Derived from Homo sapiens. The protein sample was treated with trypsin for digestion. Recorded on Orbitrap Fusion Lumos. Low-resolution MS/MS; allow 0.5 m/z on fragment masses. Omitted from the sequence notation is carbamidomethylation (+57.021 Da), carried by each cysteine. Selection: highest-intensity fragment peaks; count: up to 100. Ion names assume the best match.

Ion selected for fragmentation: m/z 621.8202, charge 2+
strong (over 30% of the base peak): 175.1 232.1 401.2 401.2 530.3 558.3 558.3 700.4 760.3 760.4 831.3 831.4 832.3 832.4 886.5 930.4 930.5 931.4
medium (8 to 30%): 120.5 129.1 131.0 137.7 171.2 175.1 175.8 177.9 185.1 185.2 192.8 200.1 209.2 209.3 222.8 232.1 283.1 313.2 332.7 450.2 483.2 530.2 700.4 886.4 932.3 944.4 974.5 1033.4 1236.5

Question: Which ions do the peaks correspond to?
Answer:
175.1 y1
401.2 y3
530.3 y4
760.3 y6
831.4 y7
930.5 y8
185.1 b2
313.2 b3
483.2 b5
832.3 y7 isotope

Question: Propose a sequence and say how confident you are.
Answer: LAQVATEEPER
Estimated confidence: 0.99
Also possible: none

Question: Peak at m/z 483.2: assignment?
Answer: The peak at m/z 483.2 comes from b5, that is, the first 5 residues (LAQVA), charge 1+.

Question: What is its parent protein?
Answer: Nitric oxide synthase, inducible (NOS2, P35228), residues 846 to 856.

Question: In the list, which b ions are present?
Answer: b2, b3 and b5.